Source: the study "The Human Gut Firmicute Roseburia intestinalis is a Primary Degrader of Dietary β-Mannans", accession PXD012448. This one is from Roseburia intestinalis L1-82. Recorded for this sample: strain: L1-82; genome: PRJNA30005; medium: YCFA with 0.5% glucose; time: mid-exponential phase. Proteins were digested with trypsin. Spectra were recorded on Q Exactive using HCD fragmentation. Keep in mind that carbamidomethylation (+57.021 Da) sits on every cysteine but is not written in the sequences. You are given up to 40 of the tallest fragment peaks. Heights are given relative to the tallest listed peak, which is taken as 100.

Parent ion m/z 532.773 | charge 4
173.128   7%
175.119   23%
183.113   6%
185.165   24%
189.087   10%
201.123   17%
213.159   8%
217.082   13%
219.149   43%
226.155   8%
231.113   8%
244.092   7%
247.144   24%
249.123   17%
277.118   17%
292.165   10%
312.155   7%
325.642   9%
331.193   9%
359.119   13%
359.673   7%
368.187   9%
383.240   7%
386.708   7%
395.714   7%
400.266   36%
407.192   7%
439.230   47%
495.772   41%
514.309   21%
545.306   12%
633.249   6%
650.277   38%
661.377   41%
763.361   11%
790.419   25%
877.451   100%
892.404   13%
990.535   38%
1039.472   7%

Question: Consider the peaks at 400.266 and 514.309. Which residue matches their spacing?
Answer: The distance between the peaks is 114.043, which fits the residue mass of asparagine (N), 114.043.

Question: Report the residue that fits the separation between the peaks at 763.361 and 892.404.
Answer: The peaks are 129.043 apart, matching glutamate (E) with residue mass 129.043.

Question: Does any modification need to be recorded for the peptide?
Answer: No, none to report.

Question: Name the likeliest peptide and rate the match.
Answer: YKDQDIEFVISEFNPKR (0.99)

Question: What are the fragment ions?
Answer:
175.119,y1 +R
400.266,y3 +PK
514.309,y4 +N
661.377,y5 +F
331.193,y5(2+)
790.419,y6 +E
395.714,y6(2+)
877.451,y7 +S
439.230,y7(2+)
990.535,y8 +I
495.772,y8(2+)
545.306,y9(2+) +V
292.165,b2 +YK
407.192,b3 +D
650.277,b5 +QD
325.642,b5(2+)
763.361,b6 +I
892.404,b7 +E
1039.472,b8 +F
383.240,y3-NH3
386.708,y6-H2O(2+)
633.249,b5-NH3
173.128,internal IS-CO
183.113,internal IS-H2O
185.165,internal VI-CO
189.087,internal SE-CO
201.123,internal IS
213.159,internal VI
217.082,internal SE
219.149,internal FV-CO
226.155,internal PK
244.092,internal DQ
247.144,internal FV
249.123,internal EF-CO
277.118,internal EF
359.119,internal DQD

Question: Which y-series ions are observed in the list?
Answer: y1, y3, y4, y5, y6, y7, y8 and y9.